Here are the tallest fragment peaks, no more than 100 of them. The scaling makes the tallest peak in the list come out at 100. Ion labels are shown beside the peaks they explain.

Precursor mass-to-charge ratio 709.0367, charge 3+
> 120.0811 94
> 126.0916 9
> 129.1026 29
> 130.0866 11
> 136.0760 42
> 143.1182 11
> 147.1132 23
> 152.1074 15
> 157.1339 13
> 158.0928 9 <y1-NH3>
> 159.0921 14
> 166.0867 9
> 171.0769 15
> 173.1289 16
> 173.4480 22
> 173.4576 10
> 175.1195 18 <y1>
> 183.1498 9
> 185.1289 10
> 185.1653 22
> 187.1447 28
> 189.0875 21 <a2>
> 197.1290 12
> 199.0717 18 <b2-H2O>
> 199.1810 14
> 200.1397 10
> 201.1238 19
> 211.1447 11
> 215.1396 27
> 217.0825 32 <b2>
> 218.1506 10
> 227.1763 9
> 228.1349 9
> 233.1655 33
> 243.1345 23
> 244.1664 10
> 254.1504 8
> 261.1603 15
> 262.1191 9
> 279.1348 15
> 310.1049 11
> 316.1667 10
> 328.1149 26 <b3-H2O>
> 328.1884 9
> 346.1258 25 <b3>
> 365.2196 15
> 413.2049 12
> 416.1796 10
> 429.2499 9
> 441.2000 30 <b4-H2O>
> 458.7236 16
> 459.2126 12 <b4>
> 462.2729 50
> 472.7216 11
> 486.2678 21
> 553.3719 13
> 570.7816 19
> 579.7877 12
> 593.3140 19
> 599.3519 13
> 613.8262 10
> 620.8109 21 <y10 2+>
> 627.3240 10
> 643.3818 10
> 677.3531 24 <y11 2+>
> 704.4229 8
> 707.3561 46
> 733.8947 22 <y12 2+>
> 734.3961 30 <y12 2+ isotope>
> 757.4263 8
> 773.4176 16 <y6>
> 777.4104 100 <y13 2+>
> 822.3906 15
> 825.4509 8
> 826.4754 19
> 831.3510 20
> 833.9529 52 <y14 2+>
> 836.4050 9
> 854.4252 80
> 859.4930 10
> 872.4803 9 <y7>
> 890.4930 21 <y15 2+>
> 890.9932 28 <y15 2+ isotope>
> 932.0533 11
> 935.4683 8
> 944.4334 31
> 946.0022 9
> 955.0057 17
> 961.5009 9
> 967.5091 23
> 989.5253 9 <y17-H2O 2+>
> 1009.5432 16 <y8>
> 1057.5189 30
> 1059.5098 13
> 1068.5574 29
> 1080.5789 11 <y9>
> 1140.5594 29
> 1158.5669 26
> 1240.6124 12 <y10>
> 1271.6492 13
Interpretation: ESELLSLLC(cam)AHVNEILER
Confidence in the match: near certain, 99%
Modified residues: carbamidomethylation on C9
Matched intensity: 29%
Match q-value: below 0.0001
Observed mass: 2124.088 Da
Looks chimeric with: TDEEARELLTLFNMPFAK (3+), giving y1 at 147.11, y2 at 218.15, y3 at 365.22, y4 at 462.27, y5 at 593.31, y6 at 707.36, b7 at 831.35, y7 at 854.43, b8 at 944.43, y8 at 967.51, b9 at 1057.52, y9 at 1068.56, b10 at 1158.57, b11 at 1271.65

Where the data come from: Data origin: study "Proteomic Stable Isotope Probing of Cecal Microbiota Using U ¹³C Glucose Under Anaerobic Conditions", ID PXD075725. Recorded for this sample: organism: mouse cecal microbiota; treatment: 100% U-13C glucose labelling; medium: deoxygenated M9 medium with 0.3 g/L sodium thioglycolate; setting: anaerobic incubation. Digestion was done with trypsin. Run on Orbitrap Fusion Lumos, fragmented with HCD.